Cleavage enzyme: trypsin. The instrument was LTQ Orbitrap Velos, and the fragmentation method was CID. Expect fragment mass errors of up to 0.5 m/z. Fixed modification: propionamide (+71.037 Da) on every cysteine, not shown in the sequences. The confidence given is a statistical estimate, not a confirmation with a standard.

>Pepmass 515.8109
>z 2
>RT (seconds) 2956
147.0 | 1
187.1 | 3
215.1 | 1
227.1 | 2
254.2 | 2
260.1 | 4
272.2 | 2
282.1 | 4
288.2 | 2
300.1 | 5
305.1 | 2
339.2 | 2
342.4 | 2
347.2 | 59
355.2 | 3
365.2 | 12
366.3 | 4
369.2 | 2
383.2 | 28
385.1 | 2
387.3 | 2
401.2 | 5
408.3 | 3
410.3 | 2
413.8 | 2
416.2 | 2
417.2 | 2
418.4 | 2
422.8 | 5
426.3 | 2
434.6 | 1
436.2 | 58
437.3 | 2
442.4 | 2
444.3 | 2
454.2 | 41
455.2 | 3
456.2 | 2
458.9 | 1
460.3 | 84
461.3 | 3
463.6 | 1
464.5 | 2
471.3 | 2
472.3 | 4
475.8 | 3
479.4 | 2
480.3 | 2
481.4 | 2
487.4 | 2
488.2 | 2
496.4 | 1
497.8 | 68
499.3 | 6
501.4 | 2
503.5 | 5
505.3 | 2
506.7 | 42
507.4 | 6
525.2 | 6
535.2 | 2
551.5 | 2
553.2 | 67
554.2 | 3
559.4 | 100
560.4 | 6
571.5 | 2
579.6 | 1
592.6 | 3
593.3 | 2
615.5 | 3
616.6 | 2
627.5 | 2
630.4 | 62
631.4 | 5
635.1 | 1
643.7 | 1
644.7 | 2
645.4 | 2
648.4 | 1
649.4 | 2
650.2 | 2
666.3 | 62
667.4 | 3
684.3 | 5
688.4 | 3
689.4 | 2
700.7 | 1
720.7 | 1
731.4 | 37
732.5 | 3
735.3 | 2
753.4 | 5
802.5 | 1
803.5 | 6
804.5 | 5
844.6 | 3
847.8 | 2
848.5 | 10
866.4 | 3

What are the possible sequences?
EGLTAVISLK [99%]

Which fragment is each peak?
b2 (187.1); y2 (260.1); a3 (272.2); b3-H2O (282.1); b3 (300.1); y3 (347.2); b4-H2O (383.2); b4 (401.2); b5-H2O (454.2); b5-H2O 13C (455.2); y4 (460.3); y4 13C (461.3); b5 (472.3); parent-H2O++ (506.7); b6-H2O (553.2); b6-H2O 13C (554.2); y5 (559.4); y5 13C (560.4); y6 (630.4); y6 13C (631.4); b7-H2O (666.3); b7-H2O 13C (667.4); b7 (684.3); y7 (731.4); y7 13C (732.5); b8-H2O (753.4); b9-H2O (866.4)

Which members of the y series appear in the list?
y2, y3, y4, y5, y6 and y7.